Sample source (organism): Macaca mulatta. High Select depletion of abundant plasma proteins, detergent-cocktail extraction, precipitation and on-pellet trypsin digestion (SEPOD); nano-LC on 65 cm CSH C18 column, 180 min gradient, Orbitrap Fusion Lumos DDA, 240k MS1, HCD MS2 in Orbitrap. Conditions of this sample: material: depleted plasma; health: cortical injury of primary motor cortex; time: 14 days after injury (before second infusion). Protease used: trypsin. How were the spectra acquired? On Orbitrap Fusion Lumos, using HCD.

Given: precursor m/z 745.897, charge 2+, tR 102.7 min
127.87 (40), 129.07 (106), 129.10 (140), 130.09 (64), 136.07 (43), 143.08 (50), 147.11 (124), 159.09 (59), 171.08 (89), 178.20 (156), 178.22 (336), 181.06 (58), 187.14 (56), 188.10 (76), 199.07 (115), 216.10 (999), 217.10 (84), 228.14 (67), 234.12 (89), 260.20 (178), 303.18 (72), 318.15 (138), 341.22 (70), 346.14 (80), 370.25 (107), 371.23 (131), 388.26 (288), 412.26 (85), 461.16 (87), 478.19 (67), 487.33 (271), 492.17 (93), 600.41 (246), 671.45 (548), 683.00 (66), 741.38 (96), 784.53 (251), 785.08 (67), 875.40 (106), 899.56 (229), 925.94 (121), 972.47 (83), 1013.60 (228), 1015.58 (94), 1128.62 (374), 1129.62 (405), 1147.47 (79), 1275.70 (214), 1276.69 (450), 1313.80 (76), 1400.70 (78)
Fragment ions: 147.11 y(1)+; 260.20 y(2)+; 388.26 y(3)+; 487.33 y(4)+; 600.41 y(5)+; 671.45 y(6)+; 784.53 y(7)+; 899.56 y(8)+; 1013.60 y(9)+; 1128.62 y(10)+; 1275.70 y(11)+; 216.10 b(2)+; 478.19 b(4)+; 129.10 y(1)-H2O+; 130.09 y(1)-NH3+; 370.25 y(3)-H2O+; 371.23 y(3)-NH3+; 199.07 b(2)-NH3+; 346.14 b(3)-NH3+; 461.16 b(4)-NH3+; 188.10 a(2)+; 228.14 int. VQ; 341.22 int. LVQ; 412.26 int. ALVQ; 492.17 int. FDND; 217.10 b(2)+ M+1
Call: TNFDNDIALVQLK (prob. 0.99)
PTMs: none
Chemical formula: C66H107N17O22
Backbone bonds with an ion: 11 of 12
Observed mass: 1489.779 Da